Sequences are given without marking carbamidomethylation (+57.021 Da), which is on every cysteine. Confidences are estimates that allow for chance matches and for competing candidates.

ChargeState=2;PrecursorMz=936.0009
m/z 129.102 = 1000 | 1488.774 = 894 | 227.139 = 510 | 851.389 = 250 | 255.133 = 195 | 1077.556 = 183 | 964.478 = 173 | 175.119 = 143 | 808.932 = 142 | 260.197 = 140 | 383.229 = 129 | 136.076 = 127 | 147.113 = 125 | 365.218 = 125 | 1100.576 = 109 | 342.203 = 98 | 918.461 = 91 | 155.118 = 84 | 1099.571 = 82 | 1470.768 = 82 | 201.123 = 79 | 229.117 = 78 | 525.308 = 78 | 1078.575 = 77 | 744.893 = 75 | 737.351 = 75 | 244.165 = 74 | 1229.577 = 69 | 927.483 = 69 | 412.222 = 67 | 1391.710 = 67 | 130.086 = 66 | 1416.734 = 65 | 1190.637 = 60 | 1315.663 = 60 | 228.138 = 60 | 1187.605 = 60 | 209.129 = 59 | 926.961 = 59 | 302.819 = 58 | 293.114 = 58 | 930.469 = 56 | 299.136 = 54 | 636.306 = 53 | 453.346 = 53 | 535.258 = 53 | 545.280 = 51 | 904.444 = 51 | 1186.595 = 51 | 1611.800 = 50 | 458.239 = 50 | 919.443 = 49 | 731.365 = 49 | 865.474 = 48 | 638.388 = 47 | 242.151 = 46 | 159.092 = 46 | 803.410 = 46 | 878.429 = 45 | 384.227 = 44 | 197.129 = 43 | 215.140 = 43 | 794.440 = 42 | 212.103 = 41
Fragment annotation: 129.102: y1-H2O+, 130.086: y1-NH3+, 147.113: y1+, 201.123: internal DL-CO, 227.139: a2+, 229.117: internal DL, 255.133: b2+, 260.197: y2+, 299.136: internal PSN, 365.218: b3-H2O+, 383.229: b3+, 412.222: internal PSNL, 535.258: y4+, 636.306: y5+, 638.388: internal PSNLLL, 737.351: y6+, 744.893: y13++, 794.440: b7+, 808.932: y14++, 851.389: y7+, 865.474: y15++, 927.483: parent-NH3++, 964.478: y8+, 1077.556: y9+, 1190.637: y10+, 1391.710: y12+, 1470.768: y13-H2O+, 1488.774: y13+, 1611.800: b14+
Peptide call: [+26.0157]-DLKPSNLLLNTTCDLK (0.45); [+26.0157]-DLKPSNLLINTTCDLK (0.45)
Observed mass: 1869.987 Da

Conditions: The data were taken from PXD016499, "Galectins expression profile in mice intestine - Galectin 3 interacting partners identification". Sample organism: Mus musculus. Recorded for this sample: strain: C57BL/6; material: jejunum enterocytes. Enzyme: trypsin. Precursors were fragmented using HCD.